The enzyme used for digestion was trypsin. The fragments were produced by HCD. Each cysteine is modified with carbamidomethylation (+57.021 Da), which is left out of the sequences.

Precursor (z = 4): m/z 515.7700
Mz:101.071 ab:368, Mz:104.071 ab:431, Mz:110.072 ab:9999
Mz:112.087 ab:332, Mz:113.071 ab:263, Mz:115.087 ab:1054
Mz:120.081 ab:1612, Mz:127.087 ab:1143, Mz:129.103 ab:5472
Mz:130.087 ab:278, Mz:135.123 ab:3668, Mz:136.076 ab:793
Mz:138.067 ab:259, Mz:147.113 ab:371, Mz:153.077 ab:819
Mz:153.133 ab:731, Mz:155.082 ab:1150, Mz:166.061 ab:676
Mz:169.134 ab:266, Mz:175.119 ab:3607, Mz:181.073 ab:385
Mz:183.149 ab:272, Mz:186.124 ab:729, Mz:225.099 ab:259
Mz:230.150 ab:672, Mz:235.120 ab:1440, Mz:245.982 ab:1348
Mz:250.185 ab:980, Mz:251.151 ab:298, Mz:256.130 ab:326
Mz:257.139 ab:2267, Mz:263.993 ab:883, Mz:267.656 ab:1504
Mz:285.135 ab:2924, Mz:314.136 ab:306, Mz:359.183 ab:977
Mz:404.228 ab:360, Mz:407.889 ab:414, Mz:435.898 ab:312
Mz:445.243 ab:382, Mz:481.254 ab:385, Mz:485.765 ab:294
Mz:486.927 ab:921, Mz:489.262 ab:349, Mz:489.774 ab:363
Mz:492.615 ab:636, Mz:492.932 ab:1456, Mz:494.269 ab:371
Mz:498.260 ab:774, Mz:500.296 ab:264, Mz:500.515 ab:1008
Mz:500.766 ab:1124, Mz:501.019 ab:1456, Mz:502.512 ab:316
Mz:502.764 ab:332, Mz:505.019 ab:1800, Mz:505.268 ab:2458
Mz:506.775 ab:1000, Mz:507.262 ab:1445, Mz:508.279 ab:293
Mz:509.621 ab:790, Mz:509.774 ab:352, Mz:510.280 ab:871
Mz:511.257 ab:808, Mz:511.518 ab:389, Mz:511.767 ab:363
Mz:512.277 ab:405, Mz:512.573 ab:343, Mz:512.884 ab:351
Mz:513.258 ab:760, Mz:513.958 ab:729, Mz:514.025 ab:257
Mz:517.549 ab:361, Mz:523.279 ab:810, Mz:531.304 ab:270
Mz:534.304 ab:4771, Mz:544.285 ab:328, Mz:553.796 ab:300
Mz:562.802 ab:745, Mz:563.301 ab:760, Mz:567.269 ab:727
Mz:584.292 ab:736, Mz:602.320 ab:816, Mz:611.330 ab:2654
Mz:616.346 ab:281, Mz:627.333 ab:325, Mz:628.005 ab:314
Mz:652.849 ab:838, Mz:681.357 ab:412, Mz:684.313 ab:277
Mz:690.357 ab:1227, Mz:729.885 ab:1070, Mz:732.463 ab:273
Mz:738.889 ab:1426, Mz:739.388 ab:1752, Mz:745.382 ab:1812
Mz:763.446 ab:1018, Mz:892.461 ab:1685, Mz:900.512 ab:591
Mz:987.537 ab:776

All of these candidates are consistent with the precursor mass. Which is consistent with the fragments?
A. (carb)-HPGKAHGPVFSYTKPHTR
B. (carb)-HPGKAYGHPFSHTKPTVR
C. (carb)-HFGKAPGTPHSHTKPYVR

C, peptide (carb)-HFGKAPGTPHSHTKPYVR. The counts of b and y ions that match are 4 for A, 3 for B and 18 for C.

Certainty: near certain, 98%
Ion assignments:
110.07: Imm-H
112.09: Imm-R-17
120.08: Imm-F
127.09: internal PG-28
136.08: Imm-Y
153.08: a1
155.08: internal PG
175.12: y1
181.07: b1
186.12: internal GK
225.10: internal HS
230.15: internal TK
235.12: internal PH
256.13: internal PGT
267.66: y4^2
404.23: internal FGKA
407.89: y10^3
485.77: y8-17^2
492.93: y13^3
494.27: y8^2
511.52: precursor-17^4
511.77: precursor-17^4 iso1
513.26: b4
534.30: y4
553.80: y9-18^2
562.80: y9^2
563.30: y9^2 iso1
567.27: b5-17
584.29: b5
602.32: y10-18^2
611.33: y10^2
627.33: y17^3
652.85: y11-18^2
681.36: b6
690.36: y12^2
729.89: y13-18^2
738.89: y13^2
739.39: y13^2 iso1
763.45: y6
900.51: y7
987.54: y8